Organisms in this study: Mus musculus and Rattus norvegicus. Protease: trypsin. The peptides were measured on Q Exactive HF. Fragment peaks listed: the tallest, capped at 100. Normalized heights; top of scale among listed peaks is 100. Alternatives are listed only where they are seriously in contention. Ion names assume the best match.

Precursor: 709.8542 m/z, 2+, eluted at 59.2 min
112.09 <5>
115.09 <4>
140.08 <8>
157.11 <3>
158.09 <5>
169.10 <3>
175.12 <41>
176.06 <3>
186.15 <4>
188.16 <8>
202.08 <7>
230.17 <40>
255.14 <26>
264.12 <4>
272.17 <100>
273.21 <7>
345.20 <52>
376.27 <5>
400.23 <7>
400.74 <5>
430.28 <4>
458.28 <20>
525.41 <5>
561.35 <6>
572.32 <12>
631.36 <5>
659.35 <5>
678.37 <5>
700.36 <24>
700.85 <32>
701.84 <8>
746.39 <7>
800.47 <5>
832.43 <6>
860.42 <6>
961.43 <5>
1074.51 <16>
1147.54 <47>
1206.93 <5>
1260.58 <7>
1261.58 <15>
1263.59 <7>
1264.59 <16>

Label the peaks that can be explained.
[(175.12, "y1 +R"), (272.17, "y2 +P"), (961.43, "y9"), (1074.51, "y10 +L"), (345.20, "b1 +(+229.16)-D"), (458.28, "b2 +L"), (572.32, "b3 +N"), (659.35, "b4 +S"), (746.39, "b5 +S"), (860.42, "b6 +N"), (1147.54, "b9 +SAE"), (157.11, "y1-H2O"), (158.09, "y1-NH3"), (255.14, "y2-NH3"), (430.28, "a2"), (631.36, "a4"), (832.43, "a6"), (202.08, "internal-NS"), (112.09, "R-NH3 immonium"), (230.17, "intact tag")]

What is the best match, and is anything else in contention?
  (+229.16)-DLNSSNSAEPR (confident)